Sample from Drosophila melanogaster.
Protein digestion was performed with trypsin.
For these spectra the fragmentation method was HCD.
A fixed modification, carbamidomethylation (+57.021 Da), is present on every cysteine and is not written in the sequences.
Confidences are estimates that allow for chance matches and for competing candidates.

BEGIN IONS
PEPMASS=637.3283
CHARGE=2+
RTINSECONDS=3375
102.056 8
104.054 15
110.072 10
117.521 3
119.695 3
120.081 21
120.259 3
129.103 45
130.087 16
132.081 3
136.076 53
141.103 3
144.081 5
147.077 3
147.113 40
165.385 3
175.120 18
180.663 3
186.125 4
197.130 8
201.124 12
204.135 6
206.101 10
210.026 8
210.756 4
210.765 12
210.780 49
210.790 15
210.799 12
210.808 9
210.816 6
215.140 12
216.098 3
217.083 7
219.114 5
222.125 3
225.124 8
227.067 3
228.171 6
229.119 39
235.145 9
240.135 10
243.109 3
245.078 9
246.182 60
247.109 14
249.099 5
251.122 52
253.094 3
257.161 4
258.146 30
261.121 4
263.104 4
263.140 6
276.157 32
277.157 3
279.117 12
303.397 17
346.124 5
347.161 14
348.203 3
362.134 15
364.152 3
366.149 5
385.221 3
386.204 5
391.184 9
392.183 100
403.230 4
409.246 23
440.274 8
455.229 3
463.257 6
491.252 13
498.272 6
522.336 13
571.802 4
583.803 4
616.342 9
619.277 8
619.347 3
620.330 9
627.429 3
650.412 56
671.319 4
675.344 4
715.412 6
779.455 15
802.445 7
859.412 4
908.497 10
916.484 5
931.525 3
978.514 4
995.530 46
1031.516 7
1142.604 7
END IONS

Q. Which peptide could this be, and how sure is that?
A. {"MFSEEPIHKR": "90%"}

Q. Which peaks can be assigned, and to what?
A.
102.06,E immonium
104.05,M immonium
110.07,H immonium
120.08,F immonium
175.12,y1+
251.12,a2+
279.12,b2+
346.12,int SEE
348.20,int PIH
364.15,int FSE
366.15,b3+
440.27,y3+
498.27,y8++
571.80,y9++
650.41,y5+
779.46,y6+
908.50,y7+
995.53,y8+
1142.60,y9+

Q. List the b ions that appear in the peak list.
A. b2 and b3.

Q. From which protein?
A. Small ribosomal subunit protein mS33 (mRpS33, Q9VEV5), residues 44 to 53.